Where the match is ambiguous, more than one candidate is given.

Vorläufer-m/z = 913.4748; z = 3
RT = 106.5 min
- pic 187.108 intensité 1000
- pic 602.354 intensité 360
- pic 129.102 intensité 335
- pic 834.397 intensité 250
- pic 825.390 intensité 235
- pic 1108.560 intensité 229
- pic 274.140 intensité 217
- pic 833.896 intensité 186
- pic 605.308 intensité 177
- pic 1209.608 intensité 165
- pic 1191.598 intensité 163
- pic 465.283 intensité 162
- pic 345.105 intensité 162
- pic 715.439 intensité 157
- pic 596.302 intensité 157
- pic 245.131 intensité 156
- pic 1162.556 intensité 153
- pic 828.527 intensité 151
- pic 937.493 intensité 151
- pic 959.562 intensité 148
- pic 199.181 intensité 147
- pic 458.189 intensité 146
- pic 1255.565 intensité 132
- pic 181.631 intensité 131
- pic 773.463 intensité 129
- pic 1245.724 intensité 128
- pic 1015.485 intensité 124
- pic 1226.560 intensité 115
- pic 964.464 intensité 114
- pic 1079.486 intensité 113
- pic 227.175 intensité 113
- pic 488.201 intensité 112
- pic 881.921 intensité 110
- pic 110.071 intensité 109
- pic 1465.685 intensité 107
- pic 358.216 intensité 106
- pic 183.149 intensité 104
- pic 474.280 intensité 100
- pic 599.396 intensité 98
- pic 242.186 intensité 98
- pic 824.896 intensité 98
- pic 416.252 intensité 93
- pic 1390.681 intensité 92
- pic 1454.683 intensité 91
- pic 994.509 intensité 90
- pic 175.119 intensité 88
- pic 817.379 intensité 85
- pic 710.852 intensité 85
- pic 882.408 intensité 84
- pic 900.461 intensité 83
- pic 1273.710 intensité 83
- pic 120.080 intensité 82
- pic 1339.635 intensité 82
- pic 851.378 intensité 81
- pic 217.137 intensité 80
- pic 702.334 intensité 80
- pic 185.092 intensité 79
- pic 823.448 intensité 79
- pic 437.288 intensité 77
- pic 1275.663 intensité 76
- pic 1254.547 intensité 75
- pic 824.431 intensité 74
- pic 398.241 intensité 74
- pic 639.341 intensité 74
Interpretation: IITHPNFNGNTLDNDIMLIKLSSPA (prob. 99%)
Modifications: none
Mass error: -3.0 ppm
Share of listed intensity explained: 64%
Backbone bonds with an ion: 14 of 24
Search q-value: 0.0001
Protein match: Trypsin (P00761)
Residues: 78-102
Organism: Sus scrofa
Neutral mass: 2737.403 Da
Termini: one end was not made by the enzyme
Peaks accounted for: {"187.11": "y2", "602.35": "y6", "834.40": "b15++ isotope", "825.39": "b15-NH3++", "1108.56": "b10", "274.14": "y3", "833.90": "b15++", "605.31": "b11++", "1209.61": "b11", "1191.60": "b11-H2O", "465.28": "b4", "345.11": "int. DND", "715.44": "y7", "596.30": "b11-H2O++", "245.13": "int. IM", "828.53": "y8", "937.49": "b8", "959.56": "y9", "199.18": "a2", "458.19": "int. LDND", "227.18": "b2", "881.92": "b16-NH3++", "110.07": "immonium H", "358.22": "y7++", "242.19": "int. IK", "824.90": "b15-H2O++", "416.25": "int. KLSS", "994.51": "b9", "710.85": "b13-NH3++", "120.08": "immonium F", "217.14": "int. IM-CO", "185.09": "int. SP", "823.45": "b7", "437.29": "a4"}

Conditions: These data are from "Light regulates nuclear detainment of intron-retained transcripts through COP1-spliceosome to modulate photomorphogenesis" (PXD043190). The sample was prepared from Arabidopsis thaliana. Sample conditions: genotype: DCS3 overexpression (HA tag); treatment: immunoprecipitation bait DCS3 (HA tag). Digestion protease: trypsin. The mass spectrometer used was Orbitrap Fusion, with HCD as the fragmentation method.